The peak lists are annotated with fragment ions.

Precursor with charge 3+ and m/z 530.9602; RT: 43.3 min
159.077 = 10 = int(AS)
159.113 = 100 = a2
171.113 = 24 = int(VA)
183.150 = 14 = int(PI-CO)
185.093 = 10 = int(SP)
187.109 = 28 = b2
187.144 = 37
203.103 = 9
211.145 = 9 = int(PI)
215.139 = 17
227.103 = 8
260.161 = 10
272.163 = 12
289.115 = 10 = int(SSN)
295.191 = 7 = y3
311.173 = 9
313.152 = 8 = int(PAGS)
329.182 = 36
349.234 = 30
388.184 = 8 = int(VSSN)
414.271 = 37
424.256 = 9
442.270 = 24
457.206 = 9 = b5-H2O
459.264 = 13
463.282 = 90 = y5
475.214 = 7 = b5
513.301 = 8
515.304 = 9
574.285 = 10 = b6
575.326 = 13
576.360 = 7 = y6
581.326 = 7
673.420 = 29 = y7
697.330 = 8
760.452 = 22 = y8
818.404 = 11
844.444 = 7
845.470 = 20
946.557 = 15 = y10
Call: SVSSNVASVSPIPAGSK[+4.0251] - 99%
Mods: a SILAC label on K17; Formula: C67H111[2H]4N19O25; Calculated mass: 1589.8563 Da; Explained intensity: 56%; Cleavages seen: 9 of 16; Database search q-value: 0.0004; Protein: Cytoplasmic dynein 1 light intermediate chain 1 (DYNC1LI1, Q9Y6G9); Residues: 412-428; Taxon: Homo sapiens

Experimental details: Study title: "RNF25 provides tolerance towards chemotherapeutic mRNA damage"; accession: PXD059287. The material is from Homo sapiens. The study asks how cells tolerate RNA damage caused by the chemotherapeutic nucleoside analogue azacytidine, and identifies RNF25 as a resistance factor and GCN1/GCN2 as mediators of the integrated stress response. Triple-SILAC-labelled HAP1 cells of different genotypes (control AAVS, RNF25, GCN1 or GCN2 knockout) were treated with cytidine or azacytidine for 4 hours. Labels were pooled, and ubiquitylome (diGly) and phosphoproteome enrichments were analysed. Conditions of this sample: strain: HAP1; material: cells; dose: 5 µM; time: 4 hours; extract: diGly (ubiquitin remnant) peptide enrichment. Peptides were generated by digestion with trypsin. Data were collected with HCD fragmentation on Q Exactive Plus.